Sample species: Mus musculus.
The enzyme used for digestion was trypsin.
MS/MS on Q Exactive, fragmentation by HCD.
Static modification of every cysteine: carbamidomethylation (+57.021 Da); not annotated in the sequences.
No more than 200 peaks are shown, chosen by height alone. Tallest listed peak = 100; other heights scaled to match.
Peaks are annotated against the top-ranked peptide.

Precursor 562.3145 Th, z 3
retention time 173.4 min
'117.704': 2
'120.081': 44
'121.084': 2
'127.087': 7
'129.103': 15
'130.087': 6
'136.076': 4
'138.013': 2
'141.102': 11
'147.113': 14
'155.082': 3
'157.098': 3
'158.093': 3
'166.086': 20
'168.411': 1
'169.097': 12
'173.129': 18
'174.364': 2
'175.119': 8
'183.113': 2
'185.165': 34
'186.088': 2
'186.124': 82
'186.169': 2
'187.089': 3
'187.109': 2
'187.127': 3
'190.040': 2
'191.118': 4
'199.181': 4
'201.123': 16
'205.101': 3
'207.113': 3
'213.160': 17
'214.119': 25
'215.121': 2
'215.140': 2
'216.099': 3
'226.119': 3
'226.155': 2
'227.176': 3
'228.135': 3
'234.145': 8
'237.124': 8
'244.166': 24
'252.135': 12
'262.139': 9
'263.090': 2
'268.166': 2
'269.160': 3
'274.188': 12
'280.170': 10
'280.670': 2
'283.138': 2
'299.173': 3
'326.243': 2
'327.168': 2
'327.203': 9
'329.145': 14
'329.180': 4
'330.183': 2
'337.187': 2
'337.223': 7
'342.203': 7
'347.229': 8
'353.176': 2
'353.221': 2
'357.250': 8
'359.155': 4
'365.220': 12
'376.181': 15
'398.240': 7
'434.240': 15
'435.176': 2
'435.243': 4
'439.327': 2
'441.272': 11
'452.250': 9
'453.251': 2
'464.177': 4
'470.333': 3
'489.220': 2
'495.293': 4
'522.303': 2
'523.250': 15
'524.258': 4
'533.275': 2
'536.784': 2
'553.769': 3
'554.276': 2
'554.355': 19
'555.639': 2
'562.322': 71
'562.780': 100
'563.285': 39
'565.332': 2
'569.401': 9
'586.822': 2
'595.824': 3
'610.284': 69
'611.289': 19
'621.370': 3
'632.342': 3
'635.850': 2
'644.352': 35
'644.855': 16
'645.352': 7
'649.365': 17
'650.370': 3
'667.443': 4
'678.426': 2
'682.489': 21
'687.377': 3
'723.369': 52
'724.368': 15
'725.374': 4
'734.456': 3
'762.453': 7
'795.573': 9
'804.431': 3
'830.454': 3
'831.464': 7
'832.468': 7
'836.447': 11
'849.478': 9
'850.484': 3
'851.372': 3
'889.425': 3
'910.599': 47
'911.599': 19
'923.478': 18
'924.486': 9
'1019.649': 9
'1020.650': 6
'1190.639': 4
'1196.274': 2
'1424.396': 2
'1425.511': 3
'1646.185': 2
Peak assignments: y1 +K = 147.113, y2 +D = 262.139, y3 +N = 376.181, y4 +F = 523.250, y5 +S = 610.284, y6 +I = 723.369, y7 +L = 836.447, y8 +S = 923.478, y11 +PGI = 1190.639, y11 2+ = 595.824, y12 2+ +P = 644.352, b2 +VL = 213.160, b3 +N = 327.203, b4 +A = 398.240, b5 +P = 495.293, b7 +PG = 649.365, b8 +I = 762.453, b9 +S = 849.478, y1-H2O = 129.103, y1-NH3 = 130.087, y3-NH3 = 359.155, y11-H2O 2+ = 586.822, b7-NH3 = 632.342, b9-H2O = 831.464, a2 = 185.165, a7 = 621.370, a8 = 734.456, int. PG-CO = 127.087, int. AP-CO = 141.102, int. PG = 155.082, int. NA-CO = 158.093, int. AP = 169.097, int. IS-CO = 173.129, int. IS-H2O = 183.113, int. NA = 186.088, int. LI-CO = 199.181, int. IS = 201.123, int. LI = 227.176, int. LN = 228.135, int. PPG = 252.135, int. PGI = 268.166, int. NAP = 283.138, int. LNA = 299.173, int. PPGI = 365.220, int. PPGIS = 452.250, int. SFND = 464.177, int. PPGISL = 565.332, imm(F) = 120.081, imm(F) M+1 = 121.084, a2 M+1 = 186.169, int. PPGIS M+1 = 453.251, y4 M+1 = 524.258, y5 M+1 = 611.289, y12 2+ M+1 = 644.855, y12 2+ M+2 = 645.352, b7 M+1 = 650.370, y6 M+1 = 724.368, y6 M+2 = 725.374, b9-H2O M+1 = 832.468, b9 M+1 = 850.484, y8 M+1 = 924.486
Top hit: VLNAPPGISLISFNDK
Match confidence: 99%
Alternative assignments: none
Modified residues: none; Chemical formula: C77H125N19O23; Theoretical neutral mass: 1683.9196 Da; Error: +1.2 ppm; Share of listed intensity explained: 47%; Backbone bonds with an ion: 13 of 15; Protein: Alanine--glyoxylate aminotransferase (Agxt, O35423); Organism: Mus musculus; Measured neutral mass: 1683.922 Da; Residues whose order the peaks leave open: V1-L2, P6-G7